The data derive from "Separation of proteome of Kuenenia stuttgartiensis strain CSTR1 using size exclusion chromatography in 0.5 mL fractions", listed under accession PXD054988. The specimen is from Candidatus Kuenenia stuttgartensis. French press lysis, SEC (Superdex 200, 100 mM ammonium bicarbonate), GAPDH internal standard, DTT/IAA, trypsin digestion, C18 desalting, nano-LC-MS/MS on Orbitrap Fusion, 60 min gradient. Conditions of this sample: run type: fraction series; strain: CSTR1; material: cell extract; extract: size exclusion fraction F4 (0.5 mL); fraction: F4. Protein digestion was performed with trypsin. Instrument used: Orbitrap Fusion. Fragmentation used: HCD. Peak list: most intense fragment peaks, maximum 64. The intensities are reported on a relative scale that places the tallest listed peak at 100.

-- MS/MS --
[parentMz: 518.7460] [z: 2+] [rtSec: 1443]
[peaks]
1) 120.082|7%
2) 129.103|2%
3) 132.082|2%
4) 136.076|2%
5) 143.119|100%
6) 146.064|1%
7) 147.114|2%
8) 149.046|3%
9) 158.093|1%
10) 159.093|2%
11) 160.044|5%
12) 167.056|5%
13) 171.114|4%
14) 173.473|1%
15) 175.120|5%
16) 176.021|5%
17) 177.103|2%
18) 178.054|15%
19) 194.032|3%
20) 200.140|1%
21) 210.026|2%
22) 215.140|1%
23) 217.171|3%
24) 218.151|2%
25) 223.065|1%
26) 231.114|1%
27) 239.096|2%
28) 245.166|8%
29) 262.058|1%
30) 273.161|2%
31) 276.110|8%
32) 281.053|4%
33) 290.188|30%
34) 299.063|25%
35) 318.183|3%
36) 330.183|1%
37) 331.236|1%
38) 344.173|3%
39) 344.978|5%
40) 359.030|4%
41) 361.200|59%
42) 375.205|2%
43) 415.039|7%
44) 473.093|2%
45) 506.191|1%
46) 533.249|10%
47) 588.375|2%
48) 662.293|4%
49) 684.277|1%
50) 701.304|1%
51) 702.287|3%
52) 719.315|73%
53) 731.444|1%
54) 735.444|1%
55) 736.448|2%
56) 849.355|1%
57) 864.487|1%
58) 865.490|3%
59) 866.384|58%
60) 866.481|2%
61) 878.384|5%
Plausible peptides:
* (cam)-IFGEGDWR - very likely
PTMs: carbamidomethylation on the N-terminus
Monoisotopic mass: 1035.4774 Da
Precursor error: +0.1 ppm
Bonds covered: 6 of 7
From protein: 50S ribosomal protein L17 (rplQ, Q1Q167)
Taxon: Kuenenia stuttgartiensis
Precursor neutral mass: 1035.477 Da
Order not fixed by the main ion series: G5-D6
Fragment assignments:
mz,ion
175.120,y(1)
361.200,y(2)
533.249,y(4)
662.293,y(5)
719.315,y(6)
866.384,y(7)
171.114,b(1)
318.183,b(2)
375.205,b(3)
158.093,y(1)-NH3
344.173,y(2)-NH3
701.304,y(6)-H2O
702.287,y(6)-NH3
849.355,y(7)-NH3
143.119,a(1)
290.188,a(2)
120.082,Imm-F
159.093,Imm-W